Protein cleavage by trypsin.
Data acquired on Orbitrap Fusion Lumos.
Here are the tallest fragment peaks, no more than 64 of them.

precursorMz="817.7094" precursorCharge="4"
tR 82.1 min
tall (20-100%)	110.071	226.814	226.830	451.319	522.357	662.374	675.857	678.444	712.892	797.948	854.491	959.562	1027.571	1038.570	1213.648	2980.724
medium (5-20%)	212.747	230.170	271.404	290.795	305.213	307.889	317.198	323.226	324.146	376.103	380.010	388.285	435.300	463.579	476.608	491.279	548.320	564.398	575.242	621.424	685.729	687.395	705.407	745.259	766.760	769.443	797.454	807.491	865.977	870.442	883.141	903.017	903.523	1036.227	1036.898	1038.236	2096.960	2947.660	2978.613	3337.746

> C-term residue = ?
Lysine [K].

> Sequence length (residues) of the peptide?
22 residues.

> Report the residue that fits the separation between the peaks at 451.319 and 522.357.
It works out to 71.038, which fits alanine (A) (residue mass 71.037).

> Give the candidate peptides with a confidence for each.
(tmtpro)-ADGK(tmtpro)DIDTIGIPIHWGYEGVAK(tmtpro)
Match confidence: very high

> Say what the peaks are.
{"immonium H": 110.071, "whole tag": 305.213, "HW internal": 324.146, "y1+": 451.319, "b2+": 491.279, "y2+": 522.357, "b5++": 548.320, "y3+": 621.424, "b7++": 662.374, "y9++": 675.857, "y4+": 678.444, "b14+++": 685.729, "b8++": 712.892, "b16+++": 766.760, "b9++": 769.443, "b10++": 797.948, "y5+": 807.491, "b11++": 854.491, "y13++": 865.977, "b19+++": 883.141, "b12++": 903.017, "b12++ M+1": 903.523, "b13++": 959.562, "y7+": 1027.571, "y8+": 1213.648}

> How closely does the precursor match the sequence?
The m/z should be 817.7103 in theory, so the error is -1.1 ppm.